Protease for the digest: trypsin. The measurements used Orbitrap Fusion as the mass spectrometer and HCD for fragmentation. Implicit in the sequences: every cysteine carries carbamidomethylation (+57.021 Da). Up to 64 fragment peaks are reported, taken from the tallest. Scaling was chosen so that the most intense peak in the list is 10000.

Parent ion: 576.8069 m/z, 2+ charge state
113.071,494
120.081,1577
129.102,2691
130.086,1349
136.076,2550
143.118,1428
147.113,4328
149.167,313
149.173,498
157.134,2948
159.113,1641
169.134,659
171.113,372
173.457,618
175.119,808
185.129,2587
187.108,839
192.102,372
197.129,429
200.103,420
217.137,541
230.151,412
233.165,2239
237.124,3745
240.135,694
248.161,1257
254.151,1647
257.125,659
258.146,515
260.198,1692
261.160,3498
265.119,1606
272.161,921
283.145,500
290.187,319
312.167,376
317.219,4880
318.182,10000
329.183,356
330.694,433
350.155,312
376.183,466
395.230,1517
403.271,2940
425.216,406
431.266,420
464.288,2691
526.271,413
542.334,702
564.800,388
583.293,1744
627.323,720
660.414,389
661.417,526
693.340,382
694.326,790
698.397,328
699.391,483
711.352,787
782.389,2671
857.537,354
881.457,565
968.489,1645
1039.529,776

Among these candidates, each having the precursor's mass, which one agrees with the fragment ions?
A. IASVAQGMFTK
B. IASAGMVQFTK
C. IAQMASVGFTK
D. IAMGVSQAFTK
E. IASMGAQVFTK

A, which is IASVAQGMFTK. Series b and y, matched ions: 12 for A, 8 for B, 6 for C, 6 for D and 8 for E.

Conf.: confident
Fragment ions: y1 147.113 | a2 157.134 | y1-H2O 129.102 | y7 782.389 | b2 185.129 | y5 583.293 | b3-H2O 254.151 | y9 968.489 | imm. F 120.081 | y3 395.230 | y1-NH3 130.086 | y2 248.161 | b3 272.161 | y6-NH3 694.326 | y6 711.352 | y10 1039.529 | internal-ASV-H2O 240.135 | internal-AQG 257.125 | y8 881.457 | internal-ASV 258.146 | y5-H2O 2+ 283.145 | y4 526.271 | y2-H2O 230.151 | y6-H2O 693.340 | internal-ASVA 329.183